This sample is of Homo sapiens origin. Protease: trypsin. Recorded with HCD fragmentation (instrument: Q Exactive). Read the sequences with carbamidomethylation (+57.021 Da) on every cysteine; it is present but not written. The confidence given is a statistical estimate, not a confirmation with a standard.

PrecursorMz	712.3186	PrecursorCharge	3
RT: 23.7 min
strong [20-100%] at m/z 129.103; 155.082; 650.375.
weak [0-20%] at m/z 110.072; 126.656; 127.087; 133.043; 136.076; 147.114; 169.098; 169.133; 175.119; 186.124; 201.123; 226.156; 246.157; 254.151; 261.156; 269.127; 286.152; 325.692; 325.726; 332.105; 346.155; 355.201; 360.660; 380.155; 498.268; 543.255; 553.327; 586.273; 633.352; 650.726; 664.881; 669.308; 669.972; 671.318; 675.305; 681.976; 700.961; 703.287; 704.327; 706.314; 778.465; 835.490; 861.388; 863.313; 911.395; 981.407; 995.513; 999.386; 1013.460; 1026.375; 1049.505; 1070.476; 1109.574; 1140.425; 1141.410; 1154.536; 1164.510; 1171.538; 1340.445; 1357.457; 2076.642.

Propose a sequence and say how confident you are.
EREQCCYNCGKPGHLAR
Confidence: 99%

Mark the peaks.
175.12 y1 | 246.16 y2 | 553.33 y5 | 650.38 y6 | 325.69 y6 2+ | 778.47 y7 | 835.49 y8 | 995.51 y9 | 498.27 y9 2+ | 1109.57 y10 | 669.31 y16 3+ | 286.15 b2 | 543.26 b4 | 703.29 b5 | 863.31 b6 | 1026.38 b7 | 1140.43 b8 | 650.73 b9 2+ | 1357.46 b10 | 633.35 y6-NH3 | 269.13 b2-NH3 | 1340.45 b10-NH3 | 706.31 parent-H2O 3+ | 127.09 int PG-CO | 155.08 int PG | 186.12 int GK | 226.16 int KP | 332.11 int NCG | 346.16 int CGK | 110.07 Imm-H | 133.04 Imm-C(cam) | 136.08 Imm-Y